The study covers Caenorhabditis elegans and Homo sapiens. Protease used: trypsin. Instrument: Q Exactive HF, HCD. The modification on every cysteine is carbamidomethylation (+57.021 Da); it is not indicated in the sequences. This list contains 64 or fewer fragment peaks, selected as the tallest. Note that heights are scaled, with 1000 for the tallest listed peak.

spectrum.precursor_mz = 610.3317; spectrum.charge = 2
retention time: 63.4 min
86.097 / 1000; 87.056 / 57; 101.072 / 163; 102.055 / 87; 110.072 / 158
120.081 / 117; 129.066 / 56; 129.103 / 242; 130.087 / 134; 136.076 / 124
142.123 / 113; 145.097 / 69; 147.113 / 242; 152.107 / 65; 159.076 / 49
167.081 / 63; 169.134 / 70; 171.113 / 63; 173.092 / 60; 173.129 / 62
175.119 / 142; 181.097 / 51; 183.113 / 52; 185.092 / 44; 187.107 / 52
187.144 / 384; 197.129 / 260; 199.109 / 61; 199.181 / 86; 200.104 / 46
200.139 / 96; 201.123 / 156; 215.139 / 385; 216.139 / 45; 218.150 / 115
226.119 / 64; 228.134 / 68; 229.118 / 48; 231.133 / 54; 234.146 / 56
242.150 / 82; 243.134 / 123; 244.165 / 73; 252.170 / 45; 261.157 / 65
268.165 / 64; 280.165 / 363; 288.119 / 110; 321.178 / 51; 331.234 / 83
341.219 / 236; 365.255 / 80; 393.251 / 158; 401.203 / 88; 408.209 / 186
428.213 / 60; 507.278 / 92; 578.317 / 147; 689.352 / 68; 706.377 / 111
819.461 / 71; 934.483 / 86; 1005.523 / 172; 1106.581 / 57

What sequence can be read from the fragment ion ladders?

The 2+ precursor ion, m/z 610.3317, has neutral mass 1218.649 Da.

Series: y; read from: C-terminus; start: water plus a proton (19.018):
y1 147.113: +128.095 = K
y2 234.146: +87.033 = S
y3 321.178: +87.032 = S
y4 408.209: +87.031 = S
y5 507.278: +99.069 = V
y6 578.317: +71.039 = A
y7 706.377: +128.060 = Q
y8 819.461: +113.084 = L/I
y9 934.483: +115.022 = D
y10 1005.523: +71.040 = A
y11 1106.581: +101.058 = T
From the end of the y ladder to the whole peptide (MH+): 113.08 = L/I

Take a proton (1.007) as the start and read the b series from the N-terminus:
b2 215.139: +214.132 = possibly L/I + T
b 401.203: +186.064 = possibly W, or A + D, or E + G

LTADIQAVSSSK matches; calculated mass 1218.646 Da. These steps cannot tell L from I.

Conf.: 99%
Explained peaks: L/I immonium at 86.097; b2 at 215.139; a2 at 187.144; b2-H2O at 197.129; y1-H2O at 129.103; y1 at 147.113; y4 at 408.209; y10 at 1005.523; Q immonium at 101.072; internal-DI-CO at 201.123; y6 at 578.317; y1-NH3 at 130.087; y7 at 706.377; internal-TAD at 288.119; y5 at 507.278; b4 at 401.203; y9 at 934.483; internal-IQ at 242.150; y8 at 819.461; internal-TA-CO at 145.097; y7-NH3 at 689.352; b3-H2O at 268.165; internal-AV at 171.113; internal-TA at 173.092; internal-ADIQ at 428.213; y11 at 1106.581; y2 at 234.146; internal-VS at 187.107; y3 at 321.178; internal-DI at 229.118; internal-QA at 200.104